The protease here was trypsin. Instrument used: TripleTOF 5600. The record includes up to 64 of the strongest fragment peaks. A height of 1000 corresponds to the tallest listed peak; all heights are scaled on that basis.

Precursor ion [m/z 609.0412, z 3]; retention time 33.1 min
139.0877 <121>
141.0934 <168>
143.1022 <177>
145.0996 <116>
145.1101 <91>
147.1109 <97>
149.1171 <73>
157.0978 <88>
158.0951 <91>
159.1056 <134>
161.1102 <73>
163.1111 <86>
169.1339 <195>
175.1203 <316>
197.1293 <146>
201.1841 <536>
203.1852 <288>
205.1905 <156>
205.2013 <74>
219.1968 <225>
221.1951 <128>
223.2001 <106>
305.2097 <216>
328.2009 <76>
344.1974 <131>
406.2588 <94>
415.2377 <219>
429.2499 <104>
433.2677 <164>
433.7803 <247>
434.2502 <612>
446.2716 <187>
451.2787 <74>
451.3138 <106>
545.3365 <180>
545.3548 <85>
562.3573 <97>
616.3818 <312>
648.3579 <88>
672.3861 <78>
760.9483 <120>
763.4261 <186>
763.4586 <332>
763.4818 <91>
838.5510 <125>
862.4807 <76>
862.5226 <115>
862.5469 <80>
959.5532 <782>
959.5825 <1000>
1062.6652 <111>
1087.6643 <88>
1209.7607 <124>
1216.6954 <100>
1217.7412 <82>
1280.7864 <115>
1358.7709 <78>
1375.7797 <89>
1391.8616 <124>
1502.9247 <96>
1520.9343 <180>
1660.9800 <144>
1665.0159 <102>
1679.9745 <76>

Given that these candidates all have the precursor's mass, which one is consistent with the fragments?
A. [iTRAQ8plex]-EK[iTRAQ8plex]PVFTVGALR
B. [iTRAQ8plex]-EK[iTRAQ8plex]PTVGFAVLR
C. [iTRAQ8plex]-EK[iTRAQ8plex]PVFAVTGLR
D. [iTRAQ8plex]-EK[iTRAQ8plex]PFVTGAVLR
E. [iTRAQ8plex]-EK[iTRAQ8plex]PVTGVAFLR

C fits best.

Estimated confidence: 99%
Peaks accounted for: y1-NH3 158.0951; y1 175.1203; whole tag 305.2097; y3-NH3 328.2009; int. PVF 344.1974; a1 406.2588; y4-NH3 429.2499; b2²⁺ 433.7803; b1 434.2502; y4 446.2716; y5 545.3365; y6 616.3818; b9-NH3²⁺ 760.9483; y7 763.4586; a2 838.5510; y8 862.5226; y9 959.5532; b4 1062.6652; b5 1209.7607; b6 1280.7864; y10 1391.8616